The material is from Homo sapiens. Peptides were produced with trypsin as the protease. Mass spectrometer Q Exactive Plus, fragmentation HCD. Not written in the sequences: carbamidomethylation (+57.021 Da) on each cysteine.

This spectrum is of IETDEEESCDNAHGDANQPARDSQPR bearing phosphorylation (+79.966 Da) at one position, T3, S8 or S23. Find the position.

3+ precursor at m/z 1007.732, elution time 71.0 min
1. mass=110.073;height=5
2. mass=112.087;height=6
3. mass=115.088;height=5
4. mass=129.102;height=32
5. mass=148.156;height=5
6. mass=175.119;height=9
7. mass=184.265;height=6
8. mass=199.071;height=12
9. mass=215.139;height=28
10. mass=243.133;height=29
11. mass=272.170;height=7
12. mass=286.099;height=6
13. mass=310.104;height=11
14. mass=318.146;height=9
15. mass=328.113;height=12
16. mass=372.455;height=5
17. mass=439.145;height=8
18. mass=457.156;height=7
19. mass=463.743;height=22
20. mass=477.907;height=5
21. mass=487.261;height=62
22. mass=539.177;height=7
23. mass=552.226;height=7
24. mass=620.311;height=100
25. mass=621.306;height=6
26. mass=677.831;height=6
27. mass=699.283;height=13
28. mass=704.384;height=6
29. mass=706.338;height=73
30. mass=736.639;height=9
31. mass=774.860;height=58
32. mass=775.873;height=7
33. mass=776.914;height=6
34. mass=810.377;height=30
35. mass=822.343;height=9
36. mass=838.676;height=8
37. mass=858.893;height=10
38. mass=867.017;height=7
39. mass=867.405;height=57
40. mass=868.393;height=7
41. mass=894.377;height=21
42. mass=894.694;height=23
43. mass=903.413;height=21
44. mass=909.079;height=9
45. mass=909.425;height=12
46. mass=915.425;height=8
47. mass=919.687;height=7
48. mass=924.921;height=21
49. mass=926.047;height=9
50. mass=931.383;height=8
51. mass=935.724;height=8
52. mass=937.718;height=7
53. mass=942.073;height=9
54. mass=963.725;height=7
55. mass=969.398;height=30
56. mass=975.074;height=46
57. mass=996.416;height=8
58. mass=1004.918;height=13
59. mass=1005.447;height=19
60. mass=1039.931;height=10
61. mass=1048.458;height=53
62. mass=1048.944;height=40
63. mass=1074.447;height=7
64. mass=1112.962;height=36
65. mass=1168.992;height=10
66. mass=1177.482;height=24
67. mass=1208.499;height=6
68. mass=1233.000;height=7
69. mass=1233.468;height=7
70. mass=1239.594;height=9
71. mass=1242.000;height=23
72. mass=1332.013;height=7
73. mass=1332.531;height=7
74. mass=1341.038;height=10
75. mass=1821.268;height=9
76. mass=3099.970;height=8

Modification site T3, peptide IET[Phospho]DEEESCDNAHGDANQPARDSQPR. The assignment to T3 agrees with y19^2+ at 1048.458, y20^2+ at 1112.962 and y21^2+ at 1177.482, while the assignment to S8 does not. Modification at T3 explains y4 at 487.261, y11^2+ at 620.311 and y13^2+ at 706.338; modification at S23 does not.

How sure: very high, 99%
Fragment ions:
y11^2+: 620.31
y13^2+: 706.34
y4: 487.26
y14^2+: 774.86
y16^2+: 867.41
y19^2+: 1048.46
p-98^3+: 975.07
y20^2+: 1112.96
y15^2+: 810.38
b2: 243.13
a2: 215.14
y21^2+: 1177.48
y22^2+: 1242.00
y8^2+: 463.74
y17^2+: 924.92
b6-98: 699.28
y18^2+: 1004.92
y24-98^2+: 1341.04
y19-17^2+: 1039.93
y16-17^2+: 858.89
y21-17^2+: 1168.99
y1: 175.12
y18-17^2+: 996.42
b4: 539.18
y2: 272.17
y22-18^2+: 1233.00
y12^2+: 677.83
R-17 immonium: 112.09
H immonium: 110.07